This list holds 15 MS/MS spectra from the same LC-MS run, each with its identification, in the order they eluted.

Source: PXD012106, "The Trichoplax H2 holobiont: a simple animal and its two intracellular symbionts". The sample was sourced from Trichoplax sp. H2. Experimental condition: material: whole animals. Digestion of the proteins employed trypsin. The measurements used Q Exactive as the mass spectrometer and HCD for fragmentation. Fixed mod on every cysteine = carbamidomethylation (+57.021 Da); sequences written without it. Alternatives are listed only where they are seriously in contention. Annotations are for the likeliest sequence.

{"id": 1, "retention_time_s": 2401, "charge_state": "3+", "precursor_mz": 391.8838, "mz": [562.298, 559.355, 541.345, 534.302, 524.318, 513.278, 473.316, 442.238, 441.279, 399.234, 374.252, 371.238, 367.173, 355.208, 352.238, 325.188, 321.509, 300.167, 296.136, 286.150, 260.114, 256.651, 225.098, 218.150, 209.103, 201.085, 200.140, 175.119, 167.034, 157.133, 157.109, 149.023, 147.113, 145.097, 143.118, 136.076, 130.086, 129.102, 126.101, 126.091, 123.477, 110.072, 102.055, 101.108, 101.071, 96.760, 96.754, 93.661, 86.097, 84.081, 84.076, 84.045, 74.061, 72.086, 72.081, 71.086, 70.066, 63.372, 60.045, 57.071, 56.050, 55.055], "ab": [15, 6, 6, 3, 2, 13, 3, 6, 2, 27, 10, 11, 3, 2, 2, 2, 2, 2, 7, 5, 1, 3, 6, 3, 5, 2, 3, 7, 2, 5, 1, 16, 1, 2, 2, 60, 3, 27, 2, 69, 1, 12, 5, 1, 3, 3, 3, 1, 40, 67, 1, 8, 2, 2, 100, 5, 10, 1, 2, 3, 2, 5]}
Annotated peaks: Imm-S 60.045, Imm-V 72.081, y1++ 74.061, Imm-E-H2O 84.045, Imm-K-NH3 84.081, Imm-L/I 86.097, Imm-K 101.108, Imm-E 102.055, Imm-H 110.072, y1-H2O 129.102, y1-NH3 130.086, Imm-Y 136.076, y1 147.113, y2-H2O 200.140, HA internal 209.103, y2 218.150, SH internal 225.098, b2 286.150, ASH internal 296.136, y3 355.208, ASHA internal 367.173, a3 371.238, b3 399.234, y4 442.238, y5 513.278, a4 534.302, b4 562.298
Interpretation: REIYVASHAK, 0.99
Precursor mass error: -0.5 ppm

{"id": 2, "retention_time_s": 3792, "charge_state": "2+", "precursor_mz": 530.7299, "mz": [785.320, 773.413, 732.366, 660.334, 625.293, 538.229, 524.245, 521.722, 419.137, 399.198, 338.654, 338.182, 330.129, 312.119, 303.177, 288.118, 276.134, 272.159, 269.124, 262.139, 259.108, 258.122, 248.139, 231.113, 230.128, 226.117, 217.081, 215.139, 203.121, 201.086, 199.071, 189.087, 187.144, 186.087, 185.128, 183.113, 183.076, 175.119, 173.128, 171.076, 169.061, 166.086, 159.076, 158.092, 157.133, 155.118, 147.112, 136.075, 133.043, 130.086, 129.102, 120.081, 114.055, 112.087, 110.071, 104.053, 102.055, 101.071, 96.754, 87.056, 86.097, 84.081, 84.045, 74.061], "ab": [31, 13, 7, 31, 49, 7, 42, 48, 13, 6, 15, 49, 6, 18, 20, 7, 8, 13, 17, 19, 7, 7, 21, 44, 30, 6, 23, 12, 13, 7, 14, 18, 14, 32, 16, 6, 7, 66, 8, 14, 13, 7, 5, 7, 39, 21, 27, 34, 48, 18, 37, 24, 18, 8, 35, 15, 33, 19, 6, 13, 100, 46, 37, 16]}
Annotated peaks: Imm-T 74.061, Imm-E-H2O 84.045, a1 101.071, Imm-E 102.055, Imm-R-NH3 112.087, Imm-F 120.081, Imm-C(cam) 133.043, Imm-Y 136.075, y1-NH3 158.092, y1 175.119, a2 248.139, b2-H2O 258.122, b2-NH3 259.108, b2 276.134, TGE internal 288.118, y2 338.182, b3-NH3 419.137, precursor-H2O++ 521.722, y4 524.245, y5 625.293, y6 785.320
Interpretation: QFCTGEYR, 0.99
Precursor mass error: +0.8 ppm

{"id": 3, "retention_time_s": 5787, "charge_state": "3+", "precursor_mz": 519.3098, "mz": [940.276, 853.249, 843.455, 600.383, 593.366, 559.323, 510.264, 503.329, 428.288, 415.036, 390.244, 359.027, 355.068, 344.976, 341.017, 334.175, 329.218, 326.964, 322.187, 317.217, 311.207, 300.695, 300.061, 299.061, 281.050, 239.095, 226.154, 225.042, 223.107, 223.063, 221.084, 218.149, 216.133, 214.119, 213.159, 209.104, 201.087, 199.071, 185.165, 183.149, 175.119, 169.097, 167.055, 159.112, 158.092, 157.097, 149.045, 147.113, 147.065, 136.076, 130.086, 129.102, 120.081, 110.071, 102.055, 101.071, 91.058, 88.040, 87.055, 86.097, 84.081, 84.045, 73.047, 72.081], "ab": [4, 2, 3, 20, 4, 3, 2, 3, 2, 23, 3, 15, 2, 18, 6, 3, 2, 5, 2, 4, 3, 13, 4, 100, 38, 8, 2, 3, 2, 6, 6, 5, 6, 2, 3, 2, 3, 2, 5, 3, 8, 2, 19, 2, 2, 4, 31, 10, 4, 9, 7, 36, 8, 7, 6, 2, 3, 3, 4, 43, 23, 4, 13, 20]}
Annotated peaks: Imm-V 72.081, Imm-K-NH3 84.081, Imm-L/I 86.097, Imm-N 87.055, Imm-D 88.040, y1-NH3 158.092, y1 175.119, b2 216.133, y5++ 300.695, b3-H2O 311.207, b3 329.218, y3 390.244, b4 428.288, y4 503.329, y5 600.383, b8 843.455
Interpretation: SKLVVNSDIPLSKR, 0.99
Precursor mass error: -1.1 ppm

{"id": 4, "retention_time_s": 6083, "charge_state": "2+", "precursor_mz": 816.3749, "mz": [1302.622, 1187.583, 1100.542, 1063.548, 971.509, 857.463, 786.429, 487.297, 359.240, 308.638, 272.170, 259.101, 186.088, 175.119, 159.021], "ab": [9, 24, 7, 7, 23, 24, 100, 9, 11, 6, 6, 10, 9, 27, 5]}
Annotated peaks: y1 175.119, NA internal 186.088, b3 259.101, y3 359.240, y4 487.297, y7 786.429, y8 857.463, y9 971.509, y10 1100.542, y11 1187.583, y12 1302.622
Interpretation: GSNADSENAPAMQAIR, 0.99
Precursor mass error: -1.0 ppm

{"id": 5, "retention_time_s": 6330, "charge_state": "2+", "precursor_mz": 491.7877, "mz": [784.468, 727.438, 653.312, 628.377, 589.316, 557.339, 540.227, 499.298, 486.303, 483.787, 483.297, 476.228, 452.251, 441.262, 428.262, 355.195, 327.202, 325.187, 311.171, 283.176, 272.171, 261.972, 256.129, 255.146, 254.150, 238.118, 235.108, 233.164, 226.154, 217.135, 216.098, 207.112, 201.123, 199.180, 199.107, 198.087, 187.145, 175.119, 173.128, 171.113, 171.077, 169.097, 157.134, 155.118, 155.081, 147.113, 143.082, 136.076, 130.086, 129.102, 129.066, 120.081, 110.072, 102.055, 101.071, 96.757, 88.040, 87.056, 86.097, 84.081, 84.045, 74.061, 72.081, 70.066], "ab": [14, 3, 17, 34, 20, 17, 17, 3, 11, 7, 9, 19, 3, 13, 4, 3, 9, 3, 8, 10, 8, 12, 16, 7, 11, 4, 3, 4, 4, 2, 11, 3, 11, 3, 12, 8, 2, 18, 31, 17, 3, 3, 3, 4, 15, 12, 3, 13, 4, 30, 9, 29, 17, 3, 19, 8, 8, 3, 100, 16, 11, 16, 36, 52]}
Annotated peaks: Imm-P 70.066, Imm-V 72.081, a1 74.061, Imm-L/I 86.097, AA internal 143.082, PG internal 155.081, a2 171.113, y1 175.119, b2 199.107, b3-H2O 238.118, PGV internal 254.150, y2-NH3 255.146, b3 256.129, y2 272.171, PGVA internal 325.187, a4 327.202, b4 355.195, y9++ 441.262, y4 486.303, y5 557.339, y6 628.377, y7 727.438, y8 784.468
Interpretation: TPGVAATLPR, 0.99
Precursor mass error: +0.1 ppm

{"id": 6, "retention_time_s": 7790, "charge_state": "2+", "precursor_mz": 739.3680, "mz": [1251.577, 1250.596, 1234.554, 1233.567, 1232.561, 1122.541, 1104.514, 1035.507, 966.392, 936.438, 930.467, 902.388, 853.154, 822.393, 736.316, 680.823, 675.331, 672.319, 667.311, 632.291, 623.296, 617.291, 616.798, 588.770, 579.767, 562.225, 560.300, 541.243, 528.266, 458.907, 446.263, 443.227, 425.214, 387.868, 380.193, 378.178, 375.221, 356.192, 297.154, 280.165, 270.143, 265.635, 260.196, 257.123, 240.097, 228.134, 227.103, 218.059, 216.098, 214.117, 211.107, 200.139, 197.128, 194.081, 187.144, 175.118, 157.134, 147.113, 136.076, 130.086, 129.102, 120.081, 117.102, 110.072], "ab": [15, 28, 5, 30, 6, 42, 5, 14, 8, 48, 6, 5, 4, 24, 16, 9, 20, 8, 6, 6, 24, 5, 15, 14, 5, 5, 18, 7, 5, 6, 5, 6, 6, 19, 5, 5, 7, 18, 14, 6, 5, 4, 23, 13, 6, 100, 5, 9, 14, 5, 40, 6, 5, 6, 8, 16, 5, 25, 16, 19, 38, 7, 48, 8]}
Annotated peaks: Imm-F 120.081, y1-H2O 129.102, y1-NH3 130.086, y1 147.113, a2 200.139, b2-NH3 211.107, VN internal 214.117, QS internal 216.098, b2 228.134, QQ internal 257.123, y2 260.196, b3 356.192, y3 375.221, b4-H2O 425.214, b4 443.227, y4 446.263, y5 560.300, y11-H2O++ 616.798, y11-NH3++ 617.291, y6 675.331, y12-H2O++ 680.823, y7 822.393, y8 936.438, y9 1035.507, y10-H2O 1104.514, y10 1122.541, y11-NH3 1233.567, y11 1250.596
Interpretation: VQQSVNFDNADLK, 0.99
Precursor mass error: +0.4 ppm

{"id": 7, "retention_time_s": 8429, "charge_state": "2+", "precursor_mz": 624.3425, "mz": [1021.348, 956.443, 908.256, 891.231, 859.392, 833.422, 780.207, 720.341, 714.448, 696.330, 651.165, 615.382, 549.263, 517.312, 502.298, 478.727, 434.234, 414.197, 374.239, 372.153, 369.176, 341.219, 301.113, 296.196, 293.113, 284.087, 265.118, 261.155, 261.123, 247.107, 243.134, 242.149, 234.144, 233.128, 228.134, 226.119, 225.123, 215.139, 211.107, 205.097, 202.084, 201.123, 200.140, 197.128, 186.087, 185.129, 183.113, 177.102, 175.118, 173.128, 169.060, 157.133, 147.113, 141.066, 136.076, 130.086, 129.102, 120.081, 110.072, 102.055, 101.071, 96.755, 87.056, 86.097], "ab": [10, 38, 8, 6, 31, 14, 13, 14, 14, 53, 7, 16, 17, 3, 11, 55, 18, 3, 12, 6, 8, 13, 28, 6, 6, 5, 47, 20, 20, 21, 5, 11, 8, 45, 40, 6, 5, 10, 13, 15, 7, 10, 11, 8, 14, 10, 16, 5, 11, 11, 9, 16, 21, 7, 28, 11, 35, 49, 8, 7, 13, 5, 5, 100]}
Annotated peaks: Imm-L/I 86.097, Imm-N 87.056, Imm-Q 101.071, Imm-F 120.081, y1-H2O 129.102, y1-NH3 130.086, y1 147.113, a2 177.102, b2 205.097, y2 261.155, QVL internal 341.219, y3 374.239, y4 502.298, y5 615.382, y6 714.448
Interpretation: FGSNQVLQLNK, 0.99
Precursor mass error: +2.8 ppm
Likely co-fragmented peptide: EYPYFDSATR [z=2] - y1 175.118, b2 293.113, y4 434.234, y5 549.263, y6 696.330, y7 859.392, y8 956.443

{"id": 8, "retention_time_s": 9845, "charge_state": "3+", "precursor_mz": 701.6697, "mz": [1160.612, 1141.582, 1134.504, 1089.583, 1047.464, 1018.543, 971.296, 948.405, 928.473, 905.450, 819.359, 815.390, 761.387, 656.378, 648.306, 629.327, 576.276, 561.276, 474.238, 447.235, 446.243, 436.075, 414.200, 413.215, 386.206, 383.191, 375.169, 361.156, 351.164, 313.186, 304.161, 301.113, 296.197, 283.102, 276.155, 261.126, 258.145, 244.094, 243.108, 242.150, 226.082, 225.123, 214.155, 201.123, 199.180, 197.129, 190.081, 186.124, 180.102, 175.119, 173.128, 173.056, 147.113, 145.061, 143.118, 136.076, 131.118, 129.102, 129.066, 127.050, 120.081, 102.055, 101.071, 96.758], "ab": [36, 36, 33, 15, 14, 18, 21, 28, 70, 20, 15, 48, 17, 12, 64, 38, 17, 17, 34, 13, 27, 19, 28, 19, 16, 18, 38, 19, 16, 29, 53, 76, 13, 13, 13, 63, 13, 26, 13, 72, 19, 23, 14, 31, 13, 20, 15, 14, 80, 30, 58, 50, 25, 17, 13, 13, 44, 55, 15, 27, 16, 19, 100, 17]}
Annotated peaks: Imm-Q 101.071, Imm-E 102.055, y1-H2O 129.102, Imm-Y 136.076, a2 145.061, y1 147.113, b2 173.056, y2-H2O 258.145, y2 276.155, b3-H2O 283.102, b3 301.113, a4 386.206, y3 413.215, b4 414.200, y4 576.276, y6 819.359, y7 948.405, y8 1047.464, y9 1134.504
Interpretation: GDQILSINGASVENEYHEK, 0.99
Precursor mass error: -2.1 ppm
Likely co-fragmented peptide: LQAALESDVNTLK [z=2] - b2 242.150, b3 313.186, y9 1018.543, y10 1089.583, y11 1160.612

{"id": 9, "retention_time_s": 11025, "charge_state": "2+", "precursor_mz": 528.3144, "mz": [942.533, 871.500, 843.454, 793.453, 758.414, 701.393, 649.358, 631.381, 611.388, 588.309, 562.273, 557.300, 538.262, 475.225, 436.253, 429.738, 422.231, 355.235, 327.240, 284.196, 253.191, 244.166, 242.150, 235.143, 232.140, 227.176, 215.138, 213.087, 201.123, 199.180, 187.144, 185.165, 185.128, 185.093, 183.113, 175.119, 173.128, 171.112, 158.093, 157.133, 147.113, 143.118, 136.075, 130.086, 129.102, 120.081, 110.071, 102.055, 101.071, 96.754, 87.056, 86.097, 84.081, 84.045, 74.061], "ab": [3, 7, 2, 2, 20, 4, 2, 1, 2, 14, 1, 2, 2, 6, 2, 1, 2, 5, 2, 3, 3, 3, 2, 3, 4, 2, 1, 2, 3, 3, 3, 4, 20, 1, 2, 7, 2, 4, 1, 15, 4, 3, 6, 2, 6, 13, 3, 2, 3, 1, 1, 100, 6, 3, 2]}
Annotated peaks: Imm-E-H2O 84.045, Imm-L/I 86.097, Imm-N 87.056, Imm-E 102.055, IG-CO internal 143.118, a2 157.133, y1-NH3 158.093, IG internal 171.112, y1 175.119, b2 185.128, IL-CO internal 199.180, IL internal 227.176, y2 232.140, AIG internal 242.150, IGI internal 284.196, a4 327.240, b4 355.235, y8++ 436.253, y4 475.225, y5 588.309, y6 701.393, y7 758.414, y8 871.500, y9 942.533
Interpretation: IAIGILNEGR, 0.99
Precursor mass error: +0.7 ppm

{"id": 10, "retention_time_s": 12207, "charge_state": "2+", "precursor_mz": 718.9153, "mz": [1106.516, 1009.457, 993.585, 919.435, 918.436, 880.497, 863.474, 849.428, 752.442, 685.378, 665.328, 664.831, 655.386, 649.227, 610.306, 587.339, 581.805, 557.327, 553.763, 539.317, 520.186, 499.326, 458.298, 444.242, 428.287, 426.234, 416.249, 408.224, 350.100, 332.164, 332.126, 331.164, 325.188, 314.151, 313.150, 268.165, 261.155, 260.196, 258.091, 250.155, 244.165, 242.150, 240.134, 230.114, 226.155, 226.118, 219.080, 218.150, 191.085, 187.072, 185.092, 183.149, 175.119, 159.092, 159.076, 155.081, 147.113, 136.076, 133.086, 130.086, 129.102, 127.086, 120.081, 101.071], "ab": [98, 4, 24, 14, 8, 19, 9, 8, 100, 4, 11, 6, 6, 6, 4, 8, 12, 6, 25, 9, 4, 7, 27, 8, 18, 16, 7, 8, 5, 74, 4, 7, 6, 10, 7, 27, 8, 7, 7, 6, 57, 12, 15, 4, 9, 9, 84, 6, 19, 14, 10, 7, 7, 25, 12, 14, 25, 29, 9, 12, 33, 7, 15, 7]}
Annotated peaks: Imm-Q 101.071, y1 175.119, b2-H2O 185.092, TAG internal 230.114, AGL internal 242.150, PLG internal 268.165, b4-H2O 313.150, b4 331.164, a5 416.249, b5-H2O 426.234, b5 444.242, b6-H2O 539.317, b6 557.327, y6 655.386, b7 685.378, y7 752.442, y8-NH3 863.474, y8 880.497, y9 993.585
Interpretation: TTAGLLQPPLGNVR, 0.90
Precursor mass error: +0.9 ppm
Likely co-fragmented peptide: M[Oxidation]ALPCFDEPTLK [z=2] - y1 147.113, b2 219.080, y2 260.196, b3 332.164, y4 458.298, y5 587.339, y7 849.428, y8 1009.457, y9 1106.516

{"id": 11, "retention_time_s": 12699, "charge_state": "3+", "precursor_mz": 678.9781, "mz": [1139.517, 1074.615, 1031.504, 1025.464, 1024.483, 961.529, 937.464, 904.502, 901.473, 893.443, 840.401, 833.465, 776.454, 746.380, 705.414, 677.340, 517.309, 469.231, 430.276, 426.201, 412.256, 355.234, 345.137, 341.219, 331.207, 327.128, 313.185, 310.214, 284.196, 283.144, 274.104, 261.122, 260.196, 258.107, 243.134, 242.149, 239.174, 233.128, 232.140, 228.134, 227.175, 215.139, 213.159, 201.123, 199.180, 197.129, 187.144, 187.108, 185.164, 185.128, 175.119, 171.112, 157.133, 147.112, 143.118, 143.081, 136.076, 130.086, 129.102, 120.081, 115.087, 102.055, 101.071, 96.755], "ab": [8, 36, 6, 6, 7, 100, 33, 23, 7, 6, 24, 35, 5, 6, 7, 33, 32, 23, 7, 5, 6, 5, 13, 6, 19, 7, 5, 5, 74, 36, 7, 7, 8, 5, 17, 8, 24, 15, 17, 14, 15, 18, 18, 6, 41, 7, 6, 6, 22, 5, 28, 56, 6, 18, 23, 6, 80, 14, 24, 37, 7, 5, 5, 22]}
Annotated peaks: Imm-E 102.055, Imm-F 120.081, Imm-Y 136.076, y1 175.119, GAV internal 228.134, y2 232.140, AVA internal 242.149, EGA internal 258.107, SEG internal 274.104, a2 283.144, AVAA internal 313.185, y3 331.207, y4 430.276, y8++ 469.231, y5 517.309, y6 677.340, y7 840.401, y8 937.464, y9 1024.483, y10 1139.517
Interpretation: YFSEGAVAADSPYCSVVGR, 0.99
Precursor mass error: -1.4 ppm
Likely co-fragmented peptide: VAIIGAGASGLTSLK [z=2] - y1 147.112, b2 171.112, y2 260.196, b3 284.196, y7 705.414, y8 776.454, y11 961.529, y12 1074.615

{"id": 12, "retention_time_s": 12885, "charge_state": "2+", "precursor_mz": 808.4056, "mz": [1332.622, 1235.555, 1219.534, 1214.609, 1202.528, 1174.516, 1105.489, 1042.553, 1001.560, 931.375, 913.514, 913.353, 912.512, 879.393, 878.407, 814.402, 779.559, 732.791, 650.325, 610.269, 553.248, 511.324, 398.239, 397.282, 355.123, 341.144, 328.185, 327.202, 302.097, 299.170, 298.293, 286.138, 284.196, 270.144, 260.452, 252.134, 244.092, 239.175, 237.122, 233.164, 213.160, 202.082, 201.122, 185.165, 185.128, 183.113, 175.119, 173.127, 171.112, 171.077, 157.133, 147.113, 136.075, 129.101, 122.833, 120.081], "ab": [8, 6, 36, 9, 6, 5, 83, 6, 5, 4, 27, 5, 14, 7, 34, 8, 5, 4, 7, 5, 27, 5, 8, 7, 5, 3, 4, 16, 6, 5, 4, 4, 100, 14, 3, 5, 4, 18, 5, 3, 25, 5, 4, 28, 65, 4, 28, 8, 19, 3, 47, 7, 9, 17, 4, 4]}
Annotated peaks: Imm-F 120.081, a2 157.133, y1 175.119, b2 185.128, IV-CO internal 185.165, IV internal 213.160, EN internal 244.092, b3 284.196, VLN internal 327.202, NPE internal 341.144, b4 397.282, b5 511.324, y9++ 553.248, y10++ 610.269, y5 650.325, y7 879.393, y9 1105.489, y10 1219.534, y11 1332.622
Interpretation: AIVLNPENDFNVDR, 0.99
Precursor mass error: -2.2 ppm

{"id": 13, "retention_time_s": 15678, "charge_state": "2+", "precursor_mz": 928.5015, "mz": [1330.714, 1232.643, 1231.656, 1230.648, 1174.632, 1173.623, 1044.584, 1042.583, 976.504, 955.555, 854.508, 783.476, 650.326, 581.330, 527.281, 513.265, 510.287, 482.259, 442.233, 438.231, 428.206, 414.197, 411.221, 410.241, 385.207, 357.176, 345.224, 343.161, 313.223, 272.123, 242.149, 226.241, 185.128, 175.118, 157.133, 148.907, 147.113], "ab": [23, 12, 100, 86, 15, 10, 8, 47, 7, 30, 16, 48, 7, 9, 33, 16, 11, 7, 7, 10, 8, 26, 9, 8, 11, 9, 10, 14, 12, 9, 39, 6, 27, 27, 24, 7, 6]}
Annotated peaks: a2 157.133, y1 175.118, b2 185.128, b3 242.149, GVD internal 272.123, GVDA internal 343.161, y3 345.224, STAP internal 357.176, IGVD internal 385.207, b5-H2O 438.231, b6 527.281, y7 783.476, y8 854.508, y9 955.555, y10 1042.583, y11 1173.623, y12 1230.648, y12 isotope 1231.656
Interpretation: AIGVDAVGMSTAPEVIVAR, 0.99
Precursor mass error: +0.6 ppm

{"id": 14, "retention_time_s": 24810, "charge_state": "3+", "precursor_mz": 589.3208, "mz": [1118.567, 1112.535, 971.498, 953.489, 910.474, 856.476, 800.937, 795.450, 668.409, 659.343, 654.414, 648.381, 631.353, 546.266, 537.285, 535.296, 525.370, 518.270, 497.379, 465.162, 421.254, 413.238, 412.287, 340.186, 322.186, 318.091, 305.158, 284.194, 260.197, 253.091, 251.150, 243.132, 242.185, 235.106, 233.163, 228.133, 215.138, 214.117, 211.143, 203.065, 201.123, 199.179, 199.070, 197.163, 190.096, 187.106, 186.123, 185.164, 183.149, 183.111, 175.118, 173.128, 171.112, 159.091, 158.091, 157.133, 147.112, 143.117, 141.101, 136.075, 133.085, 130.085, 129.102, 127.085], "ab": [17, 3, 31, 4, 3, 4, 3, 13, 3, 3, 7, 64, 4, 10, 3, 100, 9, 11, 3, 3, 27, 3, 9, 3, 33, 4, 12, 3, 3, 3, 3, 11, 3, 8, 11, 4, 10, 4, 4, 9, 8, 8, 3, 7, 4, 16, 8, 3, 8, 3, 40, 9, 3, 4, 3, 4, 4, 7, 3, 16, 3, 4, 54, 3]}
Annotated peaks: b3-H2O++ 141.101, IG-CO internal 143.117, y1-NH3 158.091, IG internal 171.112, y1 175.118, NV-CO internal 186.123, SD internal 203.065, NV internal 214.117, LE-CO internal 215.138, LN internal 228.133, b2 242.185, LE internal 243.132, IGL internal 284.194, y2-NH3 305.158, SDD internal 318.091, y2 322.186, b4 412.287, GLLE internal 413.238, y3 421.254, SDDF internal 465.162, a5 497.379, y4-NH3 518.270, b5 525.370, y4 535.296, y5-NH3 631.353, y5 648.381, b6 654.414, y6 795.450, b8 856.476, y7 910.474, b9-H2O 953.489, b9 971.498, y9 1112.535, b10 1118.567
Interpretation: KIGLLESDDFLNVFR, 0.99
Precursor mass error: -0.3 ppm

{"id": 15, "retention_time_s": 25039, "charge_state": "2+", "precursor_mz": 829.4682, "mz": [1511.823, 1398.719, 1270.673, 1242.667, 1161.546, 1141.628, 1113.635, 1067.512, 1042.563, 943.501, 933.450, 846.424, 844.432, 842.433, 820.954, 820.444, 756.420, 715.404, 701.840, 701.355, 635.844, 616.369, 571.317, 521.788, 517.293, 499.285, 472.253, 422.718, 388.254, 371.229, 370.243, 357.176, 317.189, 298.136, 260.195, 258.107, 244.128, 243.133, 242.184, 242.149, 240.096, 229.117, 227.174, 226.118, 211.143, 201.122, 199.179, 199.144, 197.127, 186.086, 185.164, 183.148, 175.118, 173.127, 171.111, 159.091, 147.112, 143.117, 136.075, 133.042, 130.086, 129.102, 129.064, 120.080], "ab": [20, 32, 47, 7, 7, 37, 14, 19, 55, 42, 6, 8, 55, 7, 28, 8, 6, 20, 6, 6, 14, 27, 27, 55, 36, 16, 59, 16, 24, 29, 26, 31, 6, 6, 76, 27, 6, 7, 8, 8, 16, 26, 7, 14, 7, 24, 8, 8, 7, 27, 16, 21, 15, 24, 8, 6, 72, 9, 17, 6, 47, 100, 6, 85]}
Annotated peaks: y1-H2O 129.102, y1-NH3 130.086, GI-CO internal 143.117, y1 147.112, GI internal 171.111, VV internal 199.144, VE-CO internal 201.122, VE internal 229.117, EQ-H2O internal 240.096, QL internal 242.149, y2-H2O 242.184, EQ internal 258.107, y2 260.195, VEQ internal 357.176, y3-H2O 370.243, y3-NH3 371.229, y3 388.254, b8++ 422.718, b9++ 472.253, y4-H2O 499.285, y4 517.293, b10++ 521.788, b11++ 571.317, y5 616.369, b12++ 635.844, b7 715.404, b14++ 756.420, precursor-H2O++ 820.444, precursor-NH3++ 820.954, b8 844.432, b9 943.501, b10 1042.563, y10 1113.635, b11 1141.628, b12 1270.673, b13 1398.719, b14 1511.823
Interpretation: RGIMSAVEVVVEQLK, 0.99
Precursor mass error: -0.9 ppm